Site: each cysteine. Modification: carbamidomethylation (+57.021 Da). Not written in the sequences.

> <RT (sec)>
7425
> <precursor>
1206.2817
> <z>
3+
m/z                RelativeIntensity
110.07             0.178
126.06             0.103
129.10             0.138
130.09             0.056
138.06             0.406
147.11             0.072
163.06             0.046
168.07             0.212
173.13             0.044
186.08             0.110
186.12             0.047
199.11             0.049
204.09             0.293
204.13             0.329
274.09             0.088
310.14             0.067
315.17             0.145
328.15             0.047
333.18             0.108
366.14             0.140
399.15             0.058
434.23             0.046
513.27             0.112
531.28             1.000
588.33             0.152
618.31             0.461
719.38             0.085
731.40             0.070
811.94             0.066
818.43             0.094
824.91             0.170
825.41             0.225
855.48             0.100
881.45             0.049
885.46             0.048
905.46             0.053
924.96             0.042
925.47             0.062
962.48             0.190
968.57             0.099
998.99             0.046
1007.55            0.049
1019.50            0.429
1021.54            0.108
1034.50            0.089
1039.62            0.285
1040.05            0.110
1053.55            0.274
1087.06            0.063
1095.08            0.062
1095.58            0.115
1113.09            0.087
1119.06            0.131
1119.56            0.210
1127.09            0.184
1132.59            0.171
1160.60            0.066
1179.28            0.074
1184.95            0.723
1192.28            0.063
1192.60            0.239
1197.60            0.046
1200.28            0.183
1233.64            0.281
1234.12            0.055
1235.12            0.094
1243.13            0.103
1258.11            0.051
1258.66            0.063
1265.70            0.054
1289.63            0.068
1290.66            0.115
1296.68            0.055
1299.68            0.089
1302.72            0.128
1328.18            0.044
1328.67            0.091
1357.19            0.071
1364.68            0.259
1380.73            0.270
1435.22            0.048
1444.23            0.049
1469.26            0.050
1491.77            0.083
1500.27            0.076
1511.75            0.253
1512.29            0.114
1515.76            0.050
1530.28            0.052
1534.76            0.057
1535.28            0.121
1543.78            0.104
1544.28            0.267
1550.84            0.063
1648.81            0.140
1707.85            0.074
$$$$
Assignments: 147.11 -> y1, 204.13 -> y2, 333.18 -> y3, 434.23 -> y4, 531.28 -> y5, 618.31 -> y6, 731.40 -> y7, 818.43 -> y8, 905.46 -> y9, 962.48 -> y10, 1019.50 -> y11, 1132.59 -> y12, 1233.64 -> y13, 1364.68 -> y14, 1511.75 -> y15, 1648.81 -> y16, 824.91 -> y16(2+), 881.45 -> y17(2+), 924.96 -> y18(2+), 1119.06 -> y22(2+), 1289.63 -> y25(2+), 588.33 -> b5, 855.48 -> b8, 968.57 -> b9, 1265.70 -> b12, 1380.73 -> b13, 719.38 -> b14(2+), 1550.84 -> b15, 1053.55 -> b20(2+), 1127.09 -> b21(2+), 1192.60 -> b22(2+), 1243.13 -> b23(2+), 1299.68 -> b24(2+), 1328.18 -> b25(2+), 1500.27 -> b29(2+), 1543.78 -> b30(2+), 129.10 -> y1-18, 130.09 -> y1-17, 186.12 -> y2-18, 315.17 -> y3-18, 513.27 -> y5-18, 1087.06 -> y22-64(2+), 1234.12 -> b23-18(2+), 1290.66 -> b24-18(2+), 1435.22 -> b28-17(2+), 1184.95 -> precursor-64(3+), 1200.28 -> precursor-18(3+), 199.11 -> PT internal, 310.14 -> PTE-18 internal, 328.15 -> PTE internal, 399.15 -> PEDG internal, 110.07 -> imm(H), 825.41 -> y16(2+) 13C, 925.47 -> y18(2+) 13C, 1119.56 -> y22(2+) 13C, 1328.67 -> b25(2+) 13C, 1544.28 -> b30(2+) 13C
Proposed peptide: FGINRPAVLAPEDGLAM(+15.99)SLHFMTLGGSSLSPTEGK [very high]
Mods: oxidation on M17; Theoretical neutral mass: 3615.8065 Da; Mass error: +4.6 ppm; Source protein: High affinity nerve growth factor receptor (NTRK1, P04629); Location: 448-482; Species: Homo sapiens

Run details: The biological material was derived from Homo sapiens. The sample: strain: SH-SY5Y; material: cells; genotype: tetracycline-inducible TrkA expression, induced; treatment: NGF, unstimulated control (SILAC mix); method: Q Exactive, triple SILAC labelling; extract: TrkA interactome pull-down; silac time points: 0, 5, 10 min. Digestion: trypsin. Precursor fragmentation: HCD.